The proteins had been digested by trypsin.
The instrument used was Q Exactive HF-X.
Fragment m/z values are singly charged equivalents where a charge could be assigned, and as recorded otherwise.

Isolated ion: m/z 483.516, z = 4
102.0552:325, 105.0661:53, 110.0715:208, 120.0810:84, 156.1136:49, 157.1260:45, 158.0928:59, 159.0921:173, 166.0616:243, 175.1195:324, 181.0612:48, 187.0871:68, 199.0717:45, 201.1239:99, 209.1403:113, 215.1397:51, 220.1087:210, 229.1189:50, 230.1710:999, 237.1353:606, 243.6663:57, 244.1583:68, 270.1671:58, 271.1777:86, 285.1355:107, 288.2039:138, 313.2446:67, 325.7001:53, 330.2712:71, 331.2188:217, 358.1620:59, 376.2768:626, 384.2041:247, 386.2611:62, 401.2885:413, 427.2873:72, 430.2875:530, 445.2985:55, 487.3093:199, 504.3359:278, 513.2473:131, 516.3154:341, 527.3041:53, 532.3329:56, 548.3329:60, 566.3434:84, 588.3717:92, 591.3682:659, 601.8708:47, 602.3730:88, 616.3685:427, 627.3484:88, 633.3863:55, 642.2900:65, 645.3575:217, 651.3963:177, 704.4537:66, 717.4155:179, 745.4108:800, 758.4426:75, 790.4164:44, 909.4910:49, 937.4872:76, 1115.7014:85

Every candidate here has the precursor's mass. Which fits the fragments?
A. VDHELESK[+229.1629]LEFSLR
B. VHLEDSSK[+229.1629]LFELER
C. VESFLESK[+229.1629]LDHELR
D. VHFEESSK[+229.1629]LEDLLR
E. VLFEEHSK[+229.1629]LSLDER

D, sequence VHFEESSK[+229.1629]LEDLLR. How many b and y ions match? 3 for A, 2 for B, 3 for C, 12 for D and 1 for E.

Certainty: 0.99
Peak identities: y1 = 175.12 | y2 = 288.20 | y3 = 401.29 | y4 = 516.32 | y5 = 645.36 | y6 = 758.44 | y7 = 1115.70 | y8^2 = 601.87 | b2 = 237.14 | b3 = 384.20 | b4 = 513.25 | b5 = 642.29 | y1-NH3 = 158.09 | y2-NH3 = 271.18 | y5-H2O = 627.35 | a2 = 209.14 | LED internal = 358.16 | SSK[+229.1629] internal = 532.33 | imm E = 102.06 | imm H = 110.07 | imm F = 120.08 | tag ion = 230.17